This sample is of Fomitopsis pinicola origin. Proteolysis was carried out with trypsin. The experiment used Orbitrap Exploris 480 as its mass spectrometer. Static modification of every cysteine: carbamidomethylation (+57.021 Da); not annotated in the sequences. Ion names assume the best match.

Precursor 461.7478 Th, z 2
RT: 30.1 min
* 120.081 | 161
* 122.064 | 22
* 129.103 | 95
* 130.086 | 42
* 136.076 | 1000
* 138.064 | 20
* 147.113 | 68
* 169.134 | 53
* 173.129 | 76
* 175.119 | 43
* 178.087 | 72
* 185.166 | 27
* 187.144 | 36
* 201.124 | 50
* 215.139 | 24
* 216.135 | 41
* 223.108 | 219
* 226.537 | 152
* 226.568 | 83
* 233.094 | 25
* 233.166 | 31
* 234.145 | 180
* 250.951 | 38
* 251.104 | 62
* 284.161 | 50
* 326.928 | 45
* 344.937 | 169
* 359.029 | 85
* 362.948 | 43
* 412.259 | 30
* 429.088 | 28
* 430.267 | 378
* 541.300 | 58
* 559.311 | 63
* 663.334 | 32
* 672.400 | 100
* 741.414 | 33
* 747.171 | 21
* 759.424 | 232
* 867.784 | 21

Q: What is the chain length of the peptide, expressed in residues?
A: Its length is 8 residues.

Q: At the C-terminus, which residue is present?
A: It is lysine (K).

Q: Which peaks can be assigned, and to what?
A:
- y1+ +K, 147.11
- y2+ +S, 234.15
- y4+ +PV, 430.27
- y5+ +E, 559.31
- y6+ +L, 672.40
- y7+ +S, 759.42
- b2+ +YS, 251.10
- y1-H2O+, 129.10
- y1-NH3+, 130.09
- y2-H2O+, 216.14
- y4-H2O+, 412.26
- y5-H2O+, 541.30
- y7-H2O+, 741.41
- b2-H2O+, 233.09
- a2+, 223.11
- internal SL-CO, 173.13
- internal SL, 201.12
- internal PVS, 284.16
- Y immonium, 136.08

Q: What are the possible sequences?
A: YSLEPVSK (0.99)

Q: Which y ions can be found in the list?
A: y1, y2, y4, y5, y6 and y7.

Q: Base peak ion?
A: m/z: 136.076 | Ion: Y immonium | Description: the immonium ion of tyrosine

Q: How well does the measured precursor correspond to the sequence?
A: Calculated m/z 461.7477 implies an error of +0.3 ppm.